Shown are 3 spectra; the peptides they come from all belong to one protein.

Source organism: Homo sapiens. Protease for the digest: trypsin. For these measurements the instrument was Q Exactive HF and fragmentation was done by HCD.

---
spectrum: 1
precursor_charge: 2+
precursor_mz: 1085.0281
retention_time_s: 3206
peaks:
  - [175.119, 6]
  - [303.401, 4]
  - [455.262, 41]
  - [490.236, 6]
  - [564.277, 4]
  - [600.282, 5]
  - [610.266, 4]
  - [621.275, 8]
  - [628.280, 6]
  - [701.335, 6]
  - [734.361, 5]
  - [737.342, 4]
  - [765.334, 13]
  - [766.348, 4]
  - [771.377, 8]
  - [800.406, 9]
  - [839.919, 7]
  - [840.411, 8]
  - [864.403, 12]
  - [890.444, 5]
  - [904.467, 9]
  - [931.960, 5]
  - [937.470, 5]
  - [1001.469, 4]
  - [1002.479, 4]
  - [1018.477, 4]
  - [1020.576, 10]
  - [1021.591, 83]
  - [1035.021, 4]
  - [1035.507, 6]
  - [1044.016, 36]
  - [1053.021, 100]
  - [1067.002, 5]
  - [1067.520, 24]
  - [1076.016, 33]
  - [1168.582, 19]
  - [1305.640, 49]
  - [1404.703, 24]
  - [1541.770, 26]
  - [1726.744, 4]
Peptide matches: {"ELM[Oxidation]THHVHTYGLIMGGSNR": 0.99}
Assigned peaks: 175.119 = y1 | 490.236 = y5 | 564.277 = b5-CH4SO | 600.282 = a5 | 610.266 = b5-H2O | 621.275 = y6 | 628.280 = b5 | 701.335 = b6-CH4SO | 734.361 = y7 | 737.342 = a6 | 765.334 = b6 | 771.377 = y14²⁺ | 800.406 = b7-CH4SO | 839.919 = y15²⁺ | 840.411 = b14²⁺ | 864.403 = b7 | 890.444 = y16²⁺ | 904.467 = y9 | 937.470 = b8-CH4SO | 1001.469 = b8 | 1002.479 = b8 M+1 | 1053.021 = precursor-CH4SO²⁺ | 1067.520 = y10 | 1076.016 = precursor-H2O²⁺ | 1168.582 = y11 | 1305.640 = y12 | 1404.703 = y13 | 1541.770 = y14

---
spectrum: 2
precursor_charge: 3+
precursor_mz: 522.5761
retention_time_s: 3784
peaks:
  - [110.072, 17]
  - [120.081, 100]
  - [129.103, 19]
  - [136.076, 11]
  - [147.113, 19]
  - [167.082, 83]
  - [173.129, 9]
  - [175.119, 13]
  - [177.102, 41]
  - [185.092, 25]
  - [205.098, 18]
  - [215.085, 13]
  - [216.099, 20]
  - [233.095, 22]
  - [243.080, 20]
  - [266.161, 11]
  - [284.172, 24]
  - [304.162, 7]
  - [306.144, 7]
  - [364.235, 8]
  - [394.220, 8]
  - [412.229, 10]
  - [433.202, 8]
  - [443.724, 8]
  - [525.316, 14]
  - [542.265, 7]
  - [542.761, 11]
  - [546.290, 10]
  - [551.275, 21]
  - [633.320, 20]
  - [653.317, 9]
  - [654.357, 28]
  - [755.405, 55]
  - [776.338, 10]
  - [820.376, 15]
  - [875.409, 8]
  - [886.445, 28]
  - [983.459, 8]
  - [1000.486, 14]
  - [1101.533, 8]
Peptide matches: {"EMGFTNMTEIQHK": 0.99}
Assigned peaks: 110.072 = imm(H) | 120.081 = imm(F) | 129.103 = y1-H2O | 147.113 = y1 | 177.102 = internal GF-CO | 205.098 = internal GF | 216.099 = internal TN | 233.095 = a2 | 243.080 = b2-H2O | 266.161 = y2-H2O | 284.172 = y2 | 306.144 = internal GFT | 394.220 = y3-H2O | 412.229 = y3 | 443.724 = y7²⁺ | 525.316 = y4 | 542.265 = y9-H2O²⁺ | 542.761 = y9-NH3²⁺ | 551.275 = y9²⁺ | 653.317 = y11²⁺ | 654.357 = y5 | 755.405 = y6 | 886.445 = y7 | 983.459 = y8-NH3 | 1000.486 = y8 | 1101.533 = y9

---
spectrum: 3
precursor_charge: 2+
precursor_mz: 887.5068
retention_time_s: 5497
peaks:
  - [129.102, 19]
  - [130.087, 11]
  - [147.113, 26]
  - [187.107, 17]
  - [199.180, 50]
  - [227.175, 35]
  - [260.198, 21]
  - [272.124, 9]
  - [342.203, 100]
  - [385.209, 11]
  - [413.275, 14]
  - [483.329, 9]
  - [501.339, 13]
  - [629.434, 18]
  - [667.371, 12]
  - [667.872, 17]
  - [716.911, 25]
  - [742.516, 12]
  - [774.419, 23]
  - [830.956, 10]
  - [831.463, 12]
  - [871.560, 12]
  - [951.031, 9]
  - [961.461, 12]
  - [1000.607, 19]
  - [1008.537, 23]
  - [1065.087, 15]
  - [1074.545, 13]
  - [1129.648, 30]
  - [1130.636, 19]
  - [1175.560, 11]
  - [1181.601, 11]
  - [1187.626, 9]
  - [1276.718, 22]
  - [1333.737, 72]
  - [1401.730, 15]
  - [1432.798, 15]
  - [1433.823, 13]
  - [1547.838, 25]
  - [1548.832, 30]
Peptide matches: {"ILDVGFEEELKQIIK": 0.99}
Assigned peaks: 129.102 = y1-H2O | 130.087 = y1-NH3 | 147.113 = y1 | 199.180 = a2 | 227.175 = b2 | 260.198 = y2 | 272.124 = internal DVG | 342.203 = b3 | 385.209 = internal LDVG | 483.329 = y4-H2O | 501.339 = y4 | 629.434 = y5 | 667.371 = y11²⁺ | 667.872 = y11²⁺ M+1 | 716.911 = y12²⁺ | 742.516 = y6 | 774.419 = y13²⁺ | 830.956 = y14²⁺ | 831.463 = y14²⁺ M+1 | 871.560 = y7 | 1000.607 = y8 | 1129.648 = y9 | 1276.718 = y10 | 1333.737 = y11 | 1401.730 = b12 | 1432.798 = y12 | 1547.838 = y13 | 1548.832 = y13 M+1

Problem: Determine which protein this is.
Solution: ATP-dependent RNA helicase DDX18 (DDX18, Q9NVP1).

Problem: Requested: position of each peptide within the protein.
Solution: EMGFTNMTEIQHK (196-208), ELMTHHVHTYGLIMGGSNR (273-291), ILDVGFEEELKQIIK (338-352).

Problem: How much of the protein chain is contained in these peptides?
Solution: 47 of 670 residues; coverage 7%.